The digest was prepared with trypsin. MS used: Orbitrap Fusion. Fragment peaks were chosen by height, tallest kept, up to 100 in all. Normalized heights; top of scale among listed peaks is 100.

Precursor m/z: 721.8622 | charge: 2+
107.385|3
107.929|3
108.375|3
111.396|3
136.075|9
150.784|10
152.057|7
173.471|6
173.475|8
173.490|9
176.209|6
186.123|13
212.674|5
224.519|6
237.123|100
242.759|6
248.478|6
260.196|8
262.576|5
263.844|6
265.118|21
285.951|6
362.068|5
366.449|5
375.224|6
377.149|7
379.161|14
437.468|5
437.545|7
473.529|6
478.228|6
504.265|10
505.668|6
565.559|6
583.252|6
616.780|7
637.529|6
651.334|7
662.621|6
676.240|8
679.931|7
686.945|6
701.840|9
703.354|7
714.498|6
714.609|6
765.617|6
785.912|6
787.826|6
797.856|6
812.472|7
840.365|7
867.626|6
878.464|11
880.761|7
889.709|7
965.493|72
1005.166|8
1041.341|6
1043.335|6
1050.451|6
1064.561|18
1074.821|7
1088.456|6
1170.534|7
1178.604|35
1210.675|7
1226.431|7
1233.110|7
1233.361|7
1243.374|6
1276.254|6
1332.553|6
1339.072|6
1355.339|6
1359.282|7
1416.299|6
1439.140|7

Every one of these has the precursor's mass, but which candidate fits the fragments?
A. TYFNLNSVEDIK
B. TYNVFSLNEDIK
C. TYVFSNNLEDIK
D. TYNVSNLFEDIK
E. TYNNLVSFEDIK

TYNVSNLFEDIK, choice D.

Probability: 99%
Interpreted peaks: immonium Y at 136.075 | a2 at 237.123 | y2 at 260.196 | b2 at 265.118 | y3 at 375.224 | b3 at 379.161 | b4 at 478.228 | y4 at 504.265 | y5 at 651.334 | y7 at 878.464 | y8 at 965.493 | y9 at 1064.561 | y10 at 1178.604